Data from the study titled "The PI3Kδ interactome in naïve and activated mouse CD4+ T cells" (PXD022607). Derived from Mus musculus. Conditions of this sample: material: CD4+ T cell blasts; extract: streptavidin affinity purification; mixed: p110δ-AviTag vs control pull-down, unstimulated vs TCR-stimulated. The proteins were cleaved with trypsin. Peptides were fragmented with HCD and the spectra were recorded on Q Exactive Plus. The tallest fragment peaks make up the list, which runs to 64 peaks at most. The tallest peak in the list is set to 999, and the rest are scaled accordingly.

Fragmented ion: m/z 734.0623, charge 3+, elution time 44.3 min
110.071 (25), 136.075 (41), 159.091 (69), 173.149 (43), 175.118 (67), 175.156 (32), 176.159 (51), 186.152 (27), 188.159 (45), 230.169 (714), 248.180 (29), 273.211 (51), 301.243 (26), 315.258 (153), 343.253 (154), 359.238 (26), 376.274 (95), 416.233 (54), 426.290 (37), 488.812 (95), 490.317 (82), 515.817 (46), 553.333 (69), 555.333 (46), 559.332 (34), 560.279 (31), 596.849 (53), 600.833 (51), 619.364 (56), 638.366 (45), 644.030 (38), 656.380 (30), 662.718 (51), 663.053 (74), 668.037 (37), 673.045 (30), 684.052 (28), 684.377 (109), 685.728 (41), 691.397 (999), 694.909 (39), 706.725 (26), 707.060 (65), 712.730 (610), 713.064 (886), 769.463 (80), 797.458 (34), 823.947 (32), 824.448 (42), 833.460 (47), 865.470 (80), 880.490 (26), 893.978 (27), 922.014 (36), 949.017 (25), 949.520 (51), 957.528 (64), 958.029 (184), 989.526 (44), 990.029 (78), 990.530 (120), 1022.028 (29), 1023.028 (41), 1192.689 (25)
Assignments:
376.274: y1
490.317: y2
619.364: y3
488.812: y4 2+
553.333: y5 2+
1192.689: y6
596.849: y6 2+
343.253: b1
426.290: b2-CH4SO
555.333: b3-CH4SO
684.377: b4-CH4SO
797.458: b5-CH4SO
315.258: a1
712.730: precursor-CH4SO 3+
230.169: whole tag
713.064: precursor-CH4SO 3+ 13C
Plausible peptides:
#1 (tmt)-LM(ox)EEIM(ox)SEK(tmt)ENK(tmt) - very likely
Calculated mass: 2199.1735 Da; Explained intensity: 50%; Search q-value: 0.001; Neutral mass: 2199.165 Da; Order not fixed by the main ion series: M2-M6